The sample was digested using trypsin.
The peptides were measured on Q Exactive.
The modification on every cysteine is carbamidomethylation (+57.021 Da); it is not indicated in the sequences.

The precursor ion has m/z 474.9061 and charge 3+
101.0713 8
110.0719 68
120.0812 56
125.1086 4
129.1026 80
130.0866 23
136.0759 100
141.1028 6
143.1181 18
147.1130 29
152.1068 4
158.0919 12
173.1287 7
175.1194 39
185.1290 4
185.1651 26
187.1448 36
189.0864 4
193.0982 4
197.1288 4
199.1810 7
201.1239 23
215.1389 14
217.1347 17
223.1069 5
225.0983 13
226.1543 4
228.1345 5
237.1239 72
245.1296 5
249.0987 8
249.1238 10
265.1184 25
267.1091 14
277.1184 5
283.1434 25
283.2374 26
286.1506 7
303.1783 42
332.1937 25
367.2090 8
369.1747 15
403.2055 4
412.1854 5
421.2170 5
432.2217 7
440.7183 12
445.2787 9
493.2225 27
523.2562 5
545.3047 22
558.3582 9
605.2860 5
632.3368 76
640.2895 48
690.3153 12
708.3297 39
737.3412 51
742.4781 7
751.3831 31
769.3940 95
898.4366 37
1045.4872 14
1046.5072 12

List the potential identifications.
ITYFEHSIEQR, probability 99%

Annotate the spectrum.
101.0713 (immonium Q), 110.0719 (immonium H), 120.0812 (immonium F), 136.0759 (immonium Y), 158.0919 (y1-NH3+), 173.1287 (int(SI-CO)), 175.1194 (y1+), 187.1448 (a2+), 197.1288 (b2-H2O+), 201.1239 (int(SI)), 215.1389 (b2+), 225.0983 (int(HS)), 237.1239 (int(TY-CO)), 249.0987 (int(EH-H2O)), 249.1238 (int(FE-CO)), 265.1184 (int(TY)), 267.1091 (int(EH)), 277.1184 (int(FE)), 286.1506 (y2-NH3+), 303.1783 (y2+), 412.1854 (int(TYF)), 432.2217 (y3+), 440.7183 (y7-H2O++), 523.2562 (y8++), 545.3047 (y4+), 632.3368 (y5+), 751.3831 (y6-H2O+), 769.3940 (y6+), 898.4366 (y7+)
Probably co-isolated: NPPKPM(+15.99)IAIIGGAK, 3+, precursor 474.94. Ions: 147.1130 (y1+), 332.1937 (y4+), 445.2787 (y5+), 558.3582 (y6+), 742.4781 (y8+)